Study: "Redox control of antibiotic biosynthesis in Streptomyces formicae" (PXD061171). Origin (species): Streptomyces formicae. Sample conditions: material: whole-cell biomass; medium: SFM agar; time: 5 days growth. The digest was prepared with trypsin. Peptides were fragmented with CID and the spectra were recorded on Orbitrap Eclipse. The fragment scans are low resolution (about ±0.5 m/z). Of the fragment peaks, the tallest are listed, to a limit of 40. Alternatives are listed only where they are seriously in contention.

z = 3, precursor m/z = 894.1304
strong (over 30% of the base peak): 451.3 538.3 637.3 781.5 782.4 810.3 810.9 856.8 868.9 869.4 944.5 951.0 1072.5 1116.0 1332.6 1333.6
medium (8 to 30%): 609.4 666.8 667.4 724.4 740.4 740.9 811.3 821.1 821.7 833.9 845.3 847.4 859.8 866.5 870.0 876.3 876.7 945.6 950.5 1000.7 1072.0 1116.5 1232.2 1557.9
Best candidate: [+304.2071]-IDQADADWIFTGVYGDASK[+304.2071]
Confidence: 90%
Protein: Iron(III) dicitrate transport system, periplasmic iron-binding protein FecB (KY5_2361c, A0A291Q6N9)
Precursor neutral mass: 2679.369 Da
Matched peaks: 451.3 is y1; 538.3 is y2; 609.4 is y3; 666.8 is b9^2; 724.4 is y4; 740.4 is b10^2; 781.5 is y5; 782.4 is y5 iso1; 810.3 is b12-18^2; 847.4 is b5; 859.8 is b13-18^2; 869.4 is b13^2; 944.5 is y6; 945.6 is y6 iso1; 951.0 is b14^2; 1072.5 is b17^2; 1116.0 is b18^2; 1332.6 is b9; 1333.6 is b9 iso1